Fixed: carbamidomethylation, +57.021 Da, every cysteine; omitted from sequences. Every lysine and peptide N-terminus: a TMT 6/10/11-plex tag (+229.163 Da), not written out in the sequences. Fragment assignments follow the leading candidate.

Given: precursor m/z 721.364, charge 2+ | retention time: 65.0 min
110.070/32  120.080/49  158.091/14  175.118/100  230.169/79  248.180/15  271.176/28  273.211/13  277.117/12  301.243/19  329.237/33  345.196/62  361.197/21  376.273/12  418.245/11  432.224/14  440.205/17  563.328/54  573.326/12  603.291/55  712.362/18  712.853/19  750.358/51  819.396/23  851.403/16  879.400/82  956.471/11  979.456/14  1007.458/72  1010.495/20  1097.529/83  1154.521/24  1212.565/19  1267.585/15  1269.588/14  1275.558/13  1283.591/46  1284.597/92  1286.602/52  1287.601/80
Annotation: 120.080 (imm F), 158.091 (y1-NH3), 175.118 (y1), 230.169 (whole tag), 271.176 (y2-NH3), 277.117 (FE internal), 345.196 (b1), 418.245 (y3-NH3), 432.224 (b2), 563.328 (y4), 603.291 (b4), 712.362 (p-H2O²⁺), 712.853 (p-NH3²⁺), 750.358 (b5), 851.403 (a6), 879.400 (b6), 979.456 (a7), 1007.458 (b7), 1010.495 (y8), 1097.529 (y9), 1154.521 (b8)
Match: DSGNFEQFLR
How sure: 0.99
Modifications: only the fixed ones | Molecular formula: C61[13C]4H97N16[15N]O20 | Explained intensity: 62% | Observed mass: 1440.713 Da | Cleavage: one end was not made by the enzyme | Order not fixed by the main ion series: G3-N4

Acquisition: Species in the dataset: Homo sapiens and Mus musculus. Sample details: method: TMT isobaric labelling, high pH reversed-phase fractionation, nanoLC-MS/MS DDA; fraction: fraction 10. Proteolysis: trypsin. The experiment used HCD for fragmentation.